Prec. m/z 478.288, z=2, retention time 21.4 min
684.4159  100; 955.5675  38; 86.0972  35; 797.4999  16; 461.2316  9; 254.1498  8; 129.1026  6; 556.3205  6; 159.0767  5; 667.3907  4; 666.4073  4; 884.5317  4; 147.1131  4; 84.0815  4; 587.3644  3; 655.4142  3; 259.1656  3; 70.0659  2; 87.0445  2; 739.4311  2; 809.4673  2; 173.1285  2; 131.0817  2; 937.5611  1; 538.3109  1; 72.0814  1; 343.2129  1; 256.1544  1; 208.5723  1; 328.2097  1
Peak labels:
  147.1131 y1
  556.3205 y5
  684.4159 y6
  797.4999 y7
  159.0767 b2
  809.4673 b8
  129.1026 y1-H2O
  538.3109 y5-H2O
  666.4073 y6-H2O
  667.3907 y6-NH3
  254.1498 b3-H2O
  131.0817 a2
  955.5675 parent
  84.0815 imm. K-NH3
  86.0972 imm. L/I
Candidate: SALKGKSHK
How sure: fairly confident, 90%
Mods: none
Formula: C41H74N14O12
Calculated monoisotopic mass: 954.5611 Da
Explained intensity: 87%
Cleavages seen: 4 of 8
Precursor neutral mass: 954.561 Da
Order not shown by the fragments: S1-A2, G5-H8

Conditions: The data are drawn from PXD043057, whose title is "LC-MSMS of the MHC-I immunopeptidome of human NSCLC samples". The sample originates from Homo sapiens. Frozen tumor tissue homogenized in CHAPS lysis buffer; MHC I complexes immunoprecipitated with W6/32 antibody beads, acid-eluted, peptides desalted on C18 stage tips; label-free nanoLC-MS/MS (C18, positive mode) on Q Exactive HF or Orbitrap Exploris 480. Sample conditions: material: lung tumor tissue; clinical group: non-small cell lung carcinoma; extract: MHC class I immunoprecipitation (W6/32), eluted peptides. These are peptides measured without any protease digest.